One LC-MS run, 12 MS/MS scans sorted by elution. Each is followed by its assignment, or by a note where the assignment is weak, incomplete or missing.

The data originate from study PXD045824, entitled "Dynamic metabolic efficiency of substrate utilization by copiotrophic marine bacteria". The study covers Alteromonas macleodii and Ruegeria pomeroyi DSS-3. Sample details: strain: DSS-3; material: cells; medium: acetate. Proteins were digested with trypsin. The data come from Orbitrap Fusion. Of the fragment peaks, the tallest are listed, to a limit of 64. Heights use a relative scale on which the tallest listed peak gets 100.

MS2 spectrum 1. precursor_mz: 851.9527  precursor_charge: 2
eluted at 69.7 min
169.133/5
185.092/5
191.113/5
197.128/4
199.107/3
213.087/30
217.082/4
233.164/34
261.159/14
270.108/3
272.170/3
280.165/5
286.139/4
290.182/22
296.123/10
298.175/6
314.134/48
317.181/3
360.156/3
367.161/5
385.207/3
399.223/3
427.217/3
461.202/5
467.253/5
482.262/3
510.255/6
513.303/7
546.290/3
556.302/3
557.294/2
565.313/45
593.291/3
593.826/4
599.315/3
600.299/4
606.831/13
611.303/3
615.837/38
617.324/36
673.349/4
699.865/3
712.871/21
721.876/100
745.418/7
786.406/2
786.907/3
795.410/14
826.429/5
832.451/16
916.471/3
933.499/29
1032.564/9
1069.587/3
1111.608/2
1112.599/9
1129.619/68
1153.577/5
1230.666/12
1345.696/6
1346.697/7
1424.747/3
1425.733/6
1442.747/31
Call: TPFDLTDLVAELVNR [40%] or TPDFLTDLVAELVNR [20%] or other [40%]
Neutral mass: 1701.891 Da
Peak labels for the first candidate:
m/z 1129.619: y10
m/z 565.313: y10++
m/z 199.107: b2
m/z 461.202: b4
m/z 1111.608: y10-H2O
m/z 1112.599: y10-NH3
m/z 556.302: y10-H2O++

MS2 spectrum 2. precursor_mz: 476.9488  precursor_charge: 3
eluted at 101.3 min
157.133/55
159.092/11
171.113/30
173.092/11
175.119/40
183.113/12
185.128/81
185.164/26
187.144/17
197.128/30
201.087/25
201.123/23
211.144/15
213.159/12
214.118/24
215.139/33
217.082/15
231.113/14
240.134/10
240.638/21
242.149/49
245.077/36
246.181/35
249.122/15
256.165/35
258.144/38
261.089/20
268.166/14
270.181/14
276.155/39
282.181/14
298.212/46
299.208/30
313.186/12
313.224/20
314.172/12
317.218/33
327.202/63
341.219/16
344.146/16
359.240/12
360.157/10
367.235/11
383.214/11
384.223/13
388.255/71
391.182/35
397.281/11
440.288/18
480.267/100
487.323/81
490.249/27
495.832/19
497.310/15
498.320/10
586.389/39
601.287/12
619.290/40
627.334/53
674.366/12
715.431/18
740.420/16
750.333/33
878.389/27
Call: LALVTTDEVVAAVK [99%]
Calculated monoisotopic mass: 1427.8235 Da; Neutral mass: 1427.825 Da
Peak labels:
m/z 246.181: y2
m/z 317.218: y3
m/z 388.255: y4
m/z 487.323: y5
m/z 586.389: y6
m/z 715.431: y7
m/z 185.128: b2
m/z 298.212: b3
m/z 397.281: b4
m/z 299.208: y3-H2O
m/z 157.133: a2
m/z 242.149: internal-VAA
m/z 270.181: internal-VVA
m/z 341.219: internal-VVAA
m/z 344.146: internal-DEV
Probably co-isolated: IAAAILGAMEVDEK (3+, m/z 477.59): b3 256.165, y2 276.155, b4 327.202, y3 391.182, b5 440.288, y4 490.249, y5 619.290, y6 750.333, y8 878.389

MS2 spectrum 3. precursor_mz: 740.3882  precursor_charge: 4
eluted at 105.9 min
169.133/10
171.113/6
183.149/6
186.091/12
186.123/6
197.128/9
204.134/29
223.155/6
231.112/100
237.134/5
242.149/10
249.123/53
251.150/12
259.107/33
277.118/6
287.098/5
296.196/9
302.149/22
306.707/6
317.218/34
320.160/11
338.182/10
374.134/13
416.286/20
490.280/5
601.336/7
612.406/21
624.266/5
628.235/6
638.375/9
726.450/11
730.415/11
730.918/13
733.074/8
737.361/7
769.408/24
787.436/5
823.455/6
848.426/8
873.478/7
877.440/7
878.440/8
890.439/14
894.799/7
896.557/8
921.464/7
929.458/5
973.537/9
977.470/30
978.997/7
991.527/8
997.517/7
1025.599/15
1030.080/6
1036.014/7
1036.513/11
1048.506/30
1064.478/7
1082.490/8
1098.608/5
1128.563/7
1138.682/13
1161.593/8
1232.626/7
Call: EFDGNTVHLSLTANPSHLEAVNPVVLGK [99%]
Calculated monoisotopic mass: 2957.5247 Da; Neutral mass: 2957.524 Da
Peak labels:
m/z 204.134: y2
m/z 317.218: y3
m/z 416.286: y4
m/z 612.406: y6
m/z 306.707: y6++
m/z 726.450: y7
m/z 896.557: y9
m/z 1025.599: y10
m/z 1138.682: y11
m/z 638.375: y12++
m/z 730.415: y14++
m/z 787.436: y15++
m/z 873.478: y17++
m/z 973.537: y19++
m/z 1030.080: y20++
m/z 1098.608: y21++
m/z 277.118: b2
m/z 848.426: b24+++
m/z 186.123: y2-H2O
m/z 259.107: b2-H2O
m/z 374.134: b3-H2O
m/z 1082.490: b10-H2O
m/z 249.123: a2
m/z 169.133: internal-PV-CO
m/z 171.113: internal-AV
m/z 197.128: internal-PV
m/z 223.155: internal-HL-CO
m/z 237.134: internal-VH
m/z 251.150: internal-HL
m/z 287.098: internal-DGN
m/z 296.196: internal-PVV
m/z 338.182: internal-TVH
m/z 730.918: y14++ isotope
Probably co-isolated: FTALASGEVDMLAR (2+, m/z 740.88): b3 320.160, y4 490.280, y8 890.439, y9 977.470, y10 1048.506, y11 1161.593, y12 1232.626

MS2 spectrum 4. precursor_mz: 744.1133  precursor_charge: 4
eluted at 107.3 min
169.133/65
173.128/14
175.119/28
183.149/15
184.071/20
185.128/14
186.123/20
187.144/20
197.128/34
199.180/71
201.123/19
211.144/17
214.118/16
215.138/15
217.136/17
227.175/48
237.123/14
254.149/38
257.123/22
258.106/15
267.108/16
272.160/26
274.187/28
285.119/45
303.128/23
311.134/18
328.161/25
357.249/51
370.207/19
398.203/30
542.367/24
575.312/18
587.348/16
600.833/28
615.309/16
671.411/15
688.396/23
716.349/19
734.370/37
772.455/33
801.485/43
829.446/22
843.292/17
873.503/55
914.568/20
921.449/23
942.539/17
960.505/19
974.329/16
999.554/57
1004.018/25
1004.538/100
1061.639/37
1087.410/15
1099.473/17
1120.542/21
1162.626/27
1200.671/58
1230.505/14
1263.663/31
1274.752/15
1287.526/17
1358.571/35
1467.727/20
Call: GSGTIASLLMSDHEDMQPVMTTEGKPLK [90%]
Calculated monoisotopic mass: 2972.4293 Da; Neutral mass: 2972.424 Da
Peak labels:
m/z 357.249: y3
m/z 542.367: y5
m/z 671.411: y6
m/z 772.455: y7
m/z 873.503: y8
m/z 1004.538: y9
m/z 1200.671: y11
m/z 600.833: y11++
m/z 303.128: b4
m/z 184.071: b3-H2O
m/z 285.119: b4-H2O
m/z 398.203: b5-H2O
m/z 254.149: internal-GTI-H2O
m/z 272.160: internal-GTI

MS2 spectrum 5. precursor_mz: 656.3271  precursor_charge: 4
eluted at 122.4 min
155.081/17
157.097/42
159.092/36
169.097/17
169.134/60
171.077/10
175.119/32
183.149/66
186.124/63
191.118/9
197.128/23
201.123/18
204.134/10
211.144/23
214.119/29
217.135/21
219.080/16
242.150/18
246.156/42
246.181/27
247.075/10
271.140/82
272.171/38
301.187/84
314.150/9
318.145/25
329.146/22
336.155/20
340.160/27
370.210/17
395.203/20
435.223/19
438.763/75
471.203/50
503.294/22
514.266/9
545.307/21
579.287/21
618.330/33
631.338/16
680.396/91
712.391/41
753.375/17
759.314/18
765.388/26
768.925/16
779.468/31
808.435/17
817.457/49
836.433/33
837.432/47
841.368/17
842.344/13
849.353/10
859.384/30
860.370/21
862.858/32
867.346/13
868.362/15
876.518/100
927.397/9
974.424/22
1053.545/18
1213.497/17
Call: GVNVDMVFEHPGESTFPVSTFVVK [90%]
Calculated monoisotopic mass: 2621.2836 Da; Neutral mass: 2621.279 Da
Peak labels:
m/z 246.181: y2
m/z 680.396: y6
m/z 779.468: y7
m/z 876.518: y8
m/z 438.763: y8++
m/z 157.097: b2
m/z 271.140: b3
m/z 370.210: b4
m/z 503.294: y9-H2O++
m/z 974.424: b9-NH3
m/z 318.145: internal-STF-H2O
m/z 329.146: internal-NVD
m/z 336.155: internal-STF
m/z 435.223: internal-VSTF

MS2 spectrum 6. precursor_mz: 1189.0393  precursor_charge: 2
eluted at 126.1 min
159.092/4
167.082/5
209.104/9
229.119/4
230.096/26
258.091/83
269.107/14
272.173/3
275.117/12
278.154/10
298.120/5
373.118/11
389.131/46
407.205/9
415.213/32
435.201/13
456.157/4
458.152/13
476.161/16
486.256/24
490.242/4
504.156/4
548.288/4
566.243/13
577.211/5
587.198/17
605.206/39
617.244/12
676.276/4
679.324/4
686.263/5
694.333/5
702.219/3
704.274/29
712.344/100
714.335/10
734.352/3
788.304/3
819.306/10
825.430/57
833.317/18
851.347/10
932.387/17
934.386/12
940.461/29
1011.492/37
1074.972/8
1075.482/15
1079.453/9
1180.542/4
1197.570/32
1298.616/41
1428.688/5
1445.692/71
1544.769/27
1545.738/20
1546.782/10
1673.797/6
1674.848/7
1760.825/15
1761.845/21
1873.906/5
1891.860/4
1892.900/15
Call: LDPC(+57.02)MSEVFTWADLPEAHMK [99%]
Calculated monoisotopic mass: 2376.0589 Da; Neutral mass: 2376.064 Da
Peak labels:
m/z 278.154: y2
m/z 415.213: y3
m/z 486.256: y4
m/z 712.344: y6
m/z 825.430: y7
m/z 940.461: y8
m/z 1011.492: y9
m/z 1197.570: y10
m/z 1298.616: y11
m/z 1445.692: y12
m/z 1544.769: y13
m/z 1673.797: y14
m/z 1760.825: y15
m/z 1074.972: y18++
m/z 229.119: b2
m/z 617.244: b5
m/z 704.274: b6
m/z 833.317: b7
m/z 932.387: b8
m/z 1079.453: b9
m/z 694.333: y6-H2O
m/z 714.335: y12-H2O++
m/z 686.263: b6-H2O
m/z 676.276: a6
m/z 209.104: internal-AH
m/z 230.096: internal-PC(+57.02)-CO
m/z 258.091: internal-PC(+57.02)
m/z 269.107: internal-HM
m/z 373.118: internal-DPC(+57.02)
m/z 389.131: internal-PC(+57.02)M
m/z 435.201: internal-FTW
m/z 476.161: internal-PC(+57.02)MS
m/z 504.156: internal-DPC(+57.02)M
m/z 566.243: internal-PEAHM
m/z 605.206: internal-PC(+57.02)MSE
m/z 159.092: immonium W
m/z 1075.482: y18++ isotope

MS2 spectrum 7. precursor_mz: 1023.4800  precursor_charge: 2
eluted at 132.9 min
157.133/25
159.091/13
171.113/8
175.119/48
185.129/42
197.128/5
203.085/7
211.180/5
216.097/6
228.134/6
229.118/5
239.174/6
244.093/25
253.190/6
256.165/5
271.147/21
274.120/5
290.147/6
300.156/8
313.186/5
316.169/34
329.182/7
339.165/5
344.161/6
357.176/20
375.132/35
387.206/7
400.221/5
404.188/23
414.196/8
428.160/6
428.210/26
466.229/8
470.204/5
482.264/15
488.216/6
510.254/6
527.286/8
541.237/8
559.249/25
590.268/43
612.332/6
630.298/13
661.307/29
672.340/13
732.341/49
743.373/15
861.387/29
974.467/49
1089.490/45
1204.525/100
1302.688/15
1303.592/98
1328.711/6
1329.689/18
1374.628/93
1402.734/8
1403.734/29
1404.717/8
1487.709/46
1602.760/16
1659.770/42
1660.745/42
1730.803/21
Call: ALMAGDLAVDDLEAAWNDR [99%]
Calculated monoisotopic mass: 2044.9524 Da; Neutral mass: 2044.945 Da
Peak labels:
m/z 175.119: y1
m/z 290.147: y2
m/z 404.188: y3
m/z 590.268: y4
m/z 661.307: y5
m/z 732.341: y6
m/z 861.387: y7
m/z 974.467: y8
m/z 1089.490: y9
m/z 1204.525: y10
m/z 1303.592: y11
m/z 1374.628: y12
m/z 1487.709: y13
m/z 1602.760: y14
m/z 1659.770: y15
m/z 1730.803: y16
m/z 185.129: b2
m/z 316.169: b3
m/z 387.206: b4
m/z 559.249: b6
m/z 672.340: b7
m/z 743.373: b8
m/z 541.237: b6-H2O
m/z 157.133: a2
m/z 171.113: internal-AV
m/z 203.085: internal-MA
m/z 229.118: internal-DL
m/z 244.093: internal-AGD
m/z 300.156: internal-DLA
m/z 357.176: internal-AGDL
m/z 375.132: internal-MAGD
m/z 159.091: immonium W

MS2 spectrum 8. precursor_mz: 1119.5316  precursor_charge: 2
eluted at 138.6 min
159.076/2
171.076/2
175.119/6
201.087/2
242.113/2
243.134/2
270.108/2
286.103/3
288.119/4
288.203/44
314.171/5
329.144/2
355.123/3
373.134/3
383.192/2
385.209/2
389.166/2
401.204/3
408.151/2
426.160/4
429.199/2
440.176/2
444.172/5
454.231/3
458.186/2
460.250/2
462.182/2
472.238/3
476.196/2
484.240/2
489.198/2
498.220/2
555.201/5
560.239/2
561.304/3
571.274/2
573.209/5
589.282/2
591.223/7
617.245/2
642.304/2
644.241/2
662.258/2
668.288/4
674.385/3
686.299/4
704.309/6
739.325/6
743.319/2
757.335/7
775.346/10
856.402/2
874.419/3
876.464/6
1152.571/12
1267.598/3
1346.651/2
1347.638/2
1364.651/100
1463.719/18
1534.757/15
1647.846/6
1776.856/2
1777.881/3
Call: DSTSAELAVPDFEAMLTGDIR [99%]
Calculated monoisotopic mass: 2237.0522 Da; Neutral mass: 2237.049 Da
Peak labels:
m/z 175.119: y1
m/z 288.203: y2
m/z 460.250: y4
m/z 561.304: y5
m/z 674.385: y6
m/z 876.464: y8
m/z 1152.571: y10
m/z 1267.598: y11
m/z 1364.651: y12
m/z 1463.719: y13
m/z 1534.757: y14
m/z 1647.846: y15
m/z 462.182: b5
m/z 591.223: b6
m/z 704.309: b7
m/z 775.346: b8
m/z 874.419: b9
m/z 1346.651: y12-H2O
m/z 286.103: b3-H2O
m/z 373.134: b4-H2O
m/z 444.172: b5-H2O
m/z 573.209: b6-H2O
m/z 686.299: b7-H2O
m/z 757.335: b8-H2O
m/z 856.402: b9-H2O
m/z 159.076: internal-SA
m/z 201.087: internal-AE
m/z 243.134: internal-EL
m/z 270.108: internal-SAE-H2O
m/z 288.119: internal-SAE
m/z 314.171: internal-AEL
m/z 383.192: internal-AVPD
m/z 385.209: internal-AELA
m/z 389.166: internal-TSAE
m/z 401.204: internal-SAEL
m/z 489.198: internal-PDFE
m/z 560.239: internal-PDFEA

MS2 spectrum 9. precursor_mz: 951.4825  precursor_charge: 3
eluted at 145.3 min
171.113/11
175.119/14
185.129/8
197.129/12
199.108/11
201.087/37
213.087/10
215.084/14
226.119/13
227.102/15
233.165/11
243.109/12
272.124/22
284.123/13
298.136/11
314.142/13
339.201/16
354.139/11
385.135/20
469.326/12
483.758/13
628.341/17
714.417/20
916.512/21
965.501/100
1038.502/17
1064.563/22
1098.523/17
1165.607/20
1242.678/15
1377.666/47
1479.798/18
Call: GGGAAEAAEALAEYIAELTVPEGSPHITK [60%] or other [40%]
Neutral mass: 2851.426 Da
Peak labels:
m/z 965.501: y9
m/z 1064.563: y10
m/z 1165.607: y11
m/z 243.109: b4
m/z 314.142: b5
m/z 1098.523: b13
m/z 272.124: internal-AAE
m/z 284.123: internal-PEG

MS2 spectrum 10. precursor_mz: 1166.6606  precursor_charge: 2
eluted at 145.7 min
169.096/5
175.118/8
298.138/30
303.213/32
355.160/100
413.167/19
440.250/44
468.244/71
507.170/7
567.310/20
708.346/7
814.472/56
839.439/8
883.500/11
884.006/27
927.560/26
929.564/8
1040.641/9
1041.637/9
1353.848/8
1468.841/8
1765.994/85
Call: (-17.03)-QSVGLVPAEDLSLLLPVLSDKR [90%]
Calculated monoisotopic mass: 2331.3050 Da; Neutral mass: 2331.307 Da
Peak labels:
m/z 175.118: y1
m/z 303.213: y2
m/z 814.472: y7
m/z 927.560: y8
m/z 1040.641: y9
m/z 1353.848: y12
m/z 1765.994: y16
m/z 883.500: y16++
m/z 298.138: b3
m/z 355.160: b4
m/z 468.244: b5
m/z 567.310: b6
m/z 440.250: a5
m/z 169.096: internal-PA
m/z 413.167: internal-PAED
m/z 1041.637: y9 isotope

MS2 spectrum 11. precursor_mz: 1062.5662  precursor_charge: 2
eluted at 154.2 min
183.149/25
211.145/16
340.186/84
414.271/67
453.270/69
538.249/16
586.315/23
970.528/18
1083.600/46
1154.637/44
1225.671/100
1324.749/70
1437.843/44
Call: MSEPLEIVAAIEAALGDGPLK [90%]
Calculated monoisotopic mass: 2123.1184 Da; Neutral mass: 2123.118 Da
Peak labels:
m/z 414.271: y4
m/z 586.315: y6
m/z 970.528: y10
m/z 1083.600: y11
m/z 1154.637: y12
m/z 1225.671: y13
m/z 1324.749: y14
m/z 1437.843: y15
m/z 183.149: internal-PL-CO
m/z 211.145: internal-PL
m/z 340.186: internal-EPL
m/z 453.270: internal-PLEI

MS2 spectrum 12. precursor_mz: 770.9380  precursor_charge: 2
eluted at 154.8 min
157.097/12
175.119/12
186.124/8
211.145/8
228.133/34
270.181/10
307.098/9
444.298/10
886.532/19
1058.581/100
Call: GVINVGDSIEIVGIR [90%]
Calculated monoisotopic mass: 1539.8621 Da; Neutral mass: 1539.861 Da
Peak labels:
m/z 175.119: y1
m/z 444.298: y4
m/z 886.532: y8
m/z 1058.581: y10
m/z 157.097: b2
m/z 270.181: b3
m/z 228.133: internal-IN